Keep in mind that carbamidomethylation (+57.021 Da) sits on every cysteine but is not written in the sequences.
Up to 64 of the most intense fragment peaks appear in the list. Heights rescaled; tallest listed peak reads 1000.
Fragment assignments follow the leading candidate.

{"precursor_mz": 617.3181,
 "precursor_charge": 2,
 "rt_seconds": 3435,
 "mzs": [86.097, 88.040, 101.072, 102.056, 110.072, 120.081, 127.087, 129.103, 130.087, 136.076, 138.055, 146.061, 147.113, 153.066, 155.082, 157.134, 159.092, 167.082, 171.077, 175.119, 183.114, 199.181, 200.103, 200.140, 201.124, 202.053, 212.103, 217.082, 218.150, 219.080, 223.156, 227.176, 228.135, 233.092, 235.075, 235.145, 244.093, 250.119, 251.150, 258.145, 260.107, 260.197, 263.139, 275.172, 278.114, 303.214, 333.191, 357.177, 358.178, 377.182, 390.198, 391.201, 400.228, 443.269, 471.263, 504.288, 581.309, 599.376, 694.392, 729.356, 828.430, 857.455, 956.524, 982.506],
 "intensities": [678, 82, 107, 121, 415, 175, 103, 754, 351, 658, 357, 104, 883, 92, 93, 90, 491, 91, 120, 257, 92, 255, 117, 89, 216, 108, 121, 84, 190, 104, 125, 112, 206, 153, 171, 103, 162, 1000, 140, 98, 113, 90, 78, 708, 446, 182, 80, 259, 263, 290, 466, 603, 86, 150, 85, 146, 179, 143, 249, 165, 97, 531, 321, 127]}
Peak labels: 147.113 y1, 303.214 y2, 581.309 y4, 694.392 y5, 857.455 y6, 956.524 y7, 278.114 b2, 377.182 b3, 129.103 y1-H2O, 130.087 y1-NH3, 400.228 y3-H2O, 260.107 b2-H2O, 250.119 a2, 86.097 immonium L/I, 88.040 immonium D, 136.076 immonium Y
Ranking:
1. NYVYLYDRK (high, 99%)
Modifications: none | Molecular formula: C58H84N14O16 | Precursor error: +2.2 ppm | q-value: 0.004 | From protein: NADH dehydrogenase [ubiquinone] 1 beta subcomplex subunit 3 (ndub-3, Q18095) | Protein positions: 45-53 | Protein's organism: Caenorhabditis elegans

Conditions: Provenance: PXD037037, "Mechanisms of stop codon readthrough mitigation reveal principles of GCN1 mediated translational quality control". The study's record names Caenorhabditis elegans and Homo sapiens. Digestion was done with trypsin. Peptides were fragmented with HCD and the spectra were recorded on Q Exactive HF.